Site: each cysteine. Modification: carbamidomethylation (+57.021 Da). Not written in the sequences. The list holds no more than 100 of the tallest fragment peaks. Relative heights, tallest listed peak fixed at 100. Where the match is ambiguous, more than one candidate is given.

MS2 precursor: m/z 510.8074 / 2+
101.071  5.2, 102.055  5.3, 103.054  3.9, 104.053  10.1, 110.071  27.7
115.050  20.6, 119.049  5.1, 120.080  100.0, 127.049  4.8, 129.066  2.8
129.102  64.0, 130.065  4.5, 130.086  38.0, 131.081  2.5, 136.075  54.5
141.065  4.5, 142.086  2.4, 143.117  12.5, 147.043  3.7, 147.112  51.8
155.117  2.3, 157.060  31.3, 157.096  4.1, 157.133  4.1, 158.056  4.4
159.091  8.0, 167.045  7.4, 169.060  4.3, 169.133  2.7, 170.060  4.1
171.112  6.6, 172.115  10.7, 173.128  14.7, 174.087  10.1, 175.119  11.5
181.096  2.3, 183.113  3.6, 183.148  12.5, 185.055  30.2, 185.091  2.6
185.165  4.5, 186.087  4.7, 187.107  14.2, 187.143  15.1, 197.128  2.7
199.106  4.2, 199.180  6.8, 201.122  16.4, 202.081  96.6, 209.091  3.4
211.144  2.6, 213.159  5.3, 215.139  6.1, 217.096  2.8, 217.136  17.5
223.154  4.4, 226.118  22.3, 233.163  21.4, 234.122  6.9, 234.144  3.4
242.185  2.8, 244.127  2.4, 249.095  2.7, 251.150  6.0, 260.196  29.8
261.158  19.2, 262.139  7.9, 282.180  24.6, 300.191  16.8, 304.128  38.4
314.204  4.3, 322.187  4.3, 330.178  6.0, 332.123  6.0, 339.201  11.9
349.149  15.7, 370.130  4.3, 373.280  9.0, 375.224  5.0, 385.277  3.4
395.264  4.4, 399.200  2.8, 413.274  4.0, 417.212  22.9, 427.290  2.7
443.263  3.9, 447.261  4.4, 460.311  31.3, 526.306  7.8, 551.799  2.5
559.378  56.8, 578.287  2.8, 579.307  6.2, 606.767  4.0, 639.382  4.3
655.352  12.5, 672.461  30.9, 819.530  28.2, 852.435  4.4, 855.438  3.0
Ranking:
1) SNFLVSLLK: very high
Modified residues: none | Theoretical neutral mass: 1019.6015 Da | Precursor error: -1.3 ppm | Explained intensity: 57% | Peptide ends: one end was not made by the enzyme | Stretches of unproven order: S1-N2
Interpreted peaks:
mz,ion
120.080,imm. F
129.102,y1-18
130.086,y1-17
147.112,y1
173.128,int SL-28
174.087,a2
183.113,int SL-18
185.055,b2-17
185.165,int LV-28
187.107,int VS
201.122,int SL
202.081,b2
213.159,int LV
233.163,int FL-28
242.185,y2-18
260.196,y2
261.158,int FL
282.180,int LVS-18
300.191,int LVS
314.204,int SLL
332.123,b3-17
349.149,b3
373.280,y3
413.274,int LVSL
447.261,int FLVS
460.311,y4
559.378,y5
672.461,y6
819.530,y7

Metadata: The sample originates from Saccharomycopsis capsularis. Sample conditions: strain: NRRL Y-17639; genotype: tRNA-Leu(CAG) deletion; material: cells; medium: YPD agar; time: 3 days vegetative growth. Digestion: trypsin. Source instrument: Q Exactive. Note that fragments of known charge are reported as if singly charged.